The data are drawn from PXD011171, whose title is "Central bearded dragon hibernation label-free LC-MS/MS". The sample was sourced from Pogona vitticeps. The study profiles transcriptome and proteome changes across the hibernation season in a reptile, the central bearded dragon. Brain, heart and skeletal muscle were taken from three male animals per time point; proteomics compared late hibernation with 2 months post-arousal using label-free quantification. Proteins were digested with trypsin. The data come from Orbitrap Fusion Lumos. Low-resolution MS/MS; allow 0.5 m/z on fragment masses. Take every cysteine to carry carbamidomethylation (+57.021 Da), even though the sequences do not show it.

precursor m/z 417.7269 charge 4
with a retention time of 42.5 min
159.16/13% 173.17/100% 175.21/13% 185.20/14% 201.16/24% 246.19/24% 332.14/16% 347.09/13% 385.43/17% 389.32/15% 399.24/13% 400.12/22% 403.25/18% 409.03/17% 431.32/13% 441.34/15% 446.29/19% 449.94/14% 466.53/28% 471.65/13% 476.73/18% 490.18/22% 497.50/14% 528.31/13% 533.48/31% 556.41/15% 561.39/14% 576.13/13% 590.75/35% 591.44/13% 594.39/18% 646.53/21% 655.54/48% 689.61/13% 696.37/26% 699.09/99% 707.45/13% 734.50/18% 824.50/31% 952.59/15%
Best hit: SLASEDIKKSYAEVK
Confidence: 99%
Close rivals: none
Formula: C73H122N18O26
Calculated mass: 1666.8778 Da
Share of listed intensity explained: 61%
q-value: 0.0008
Precursor neutral mass: 1666.878 Da
Stretches of unproven order: S1-L2, S10-Y11, A12-E13, V14-K15
Interpreted peaks:
m/z 173.17: a2
m/z 201.16: b2
m/z 246.19: y2
m/z 446.29: y4
m/z 466.53: y12 3+
m/z 476.73: y8 2+
m/z 490.18: y13 3+
m/z 533.48: y9 2+
m/z 590.75: y10 2+
m/z 646.53: y11-H2O 2+
m/z 655.54: y11 2+
m/z 696.37: y6
m/z 699.09: y12 2+
m/z 734.50: y13 2+
m/z 824.50: y7
m/z 952.59: y8